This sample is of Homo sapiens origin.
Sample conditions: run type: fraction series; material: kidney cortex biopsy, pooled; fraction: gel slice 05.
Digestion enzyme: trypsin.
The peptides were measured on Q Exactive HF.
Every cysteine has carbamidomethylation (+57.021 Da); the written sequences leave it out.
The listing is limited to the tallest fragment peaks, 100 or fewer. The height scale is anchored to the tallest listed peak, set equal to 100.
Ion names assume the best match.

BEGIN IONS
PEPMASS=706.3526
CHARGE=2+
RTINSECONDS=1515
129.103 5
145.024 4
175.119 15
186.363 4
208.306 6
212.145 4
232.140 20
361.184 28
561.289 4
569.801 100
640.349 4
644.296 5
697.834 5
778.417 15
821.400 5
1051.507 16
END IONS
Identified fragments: 175.119 -> y1; 232.140 -> y2; 361.184 -> y3; 644.296 -> y6; 569.801 -> y10(2+); 640.349 -> b6; 1051.507 -> b10; 561.289 -> y10-NH3(2+); 697.834 -> prec-NH3(2+)
Top hit: SADPIRQPADEGR
Confidence: firm
Other contenders: none close
PTMs: none; Chemical formula: C57H94N20O22; Theoretical neutral mass: 1410.6852 Da; Error: +3.9 ppm; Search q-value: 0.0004; Source protein: Thrombospondin type-1 domain-containing protein 7A (THSD7A, Q9UPZ6); Order not fixed by the main ion series: S1-D3, P4-R6, P8-D10